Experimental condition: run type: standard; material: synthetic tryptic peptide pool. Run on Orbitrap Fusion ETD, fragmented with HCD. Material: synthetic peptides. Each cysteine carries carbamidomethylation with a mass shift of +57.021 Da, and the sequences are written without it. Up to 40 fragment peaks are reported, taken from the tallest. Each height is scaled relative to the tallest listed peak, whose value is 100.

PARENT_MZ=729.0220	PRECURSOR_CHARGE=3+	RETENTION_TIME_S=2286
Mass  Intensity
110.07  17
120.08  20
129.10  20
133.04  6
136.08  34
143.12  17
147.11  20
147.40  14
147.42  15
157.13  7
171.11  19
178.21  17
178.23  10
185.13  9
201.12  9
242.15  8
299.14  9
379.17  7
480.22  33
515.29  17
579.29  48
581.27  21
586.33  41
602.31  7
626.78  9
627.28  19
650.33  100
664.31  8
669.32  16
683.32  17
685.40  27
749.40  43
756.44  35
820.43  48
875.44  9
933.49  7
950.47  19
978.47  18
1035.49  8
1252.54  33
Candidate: YYSHLSGGLGCGLAVAVTM(+15.99)GR (99%)
Modified residues: oxidation on M19
Formula: C94H149N27O29S2
Error: -0.7 ppm
Intensity explained: 77%
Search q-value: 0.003
Neutral mass: 2184.044 Da
Peptide ends: one end was not made by the enzyme
Fragment annotation:
mz,ion
379.17,y3
480.22,y4
579.29,y5
650.33,y6
749.40,y7
820.43,y8
664.31,b5
978.47,b9
1035.49,b10
1252.54,b12
626.78,b12++
683.32,b13++
515.29,y5-CH4SO
586.33,y6-CH4SO
685.40,y7-CH4SO
756.44,y8-CH4SO
299.14,a2
950.47,a9
143.12,int GL-CO
157.13,int LA-CO
171.11,int GL
185.13,int LA
201.12,int LS
242.15,int GLA
110.07,H immonium
133.04,C(cam) immonium
136.08,Y immonium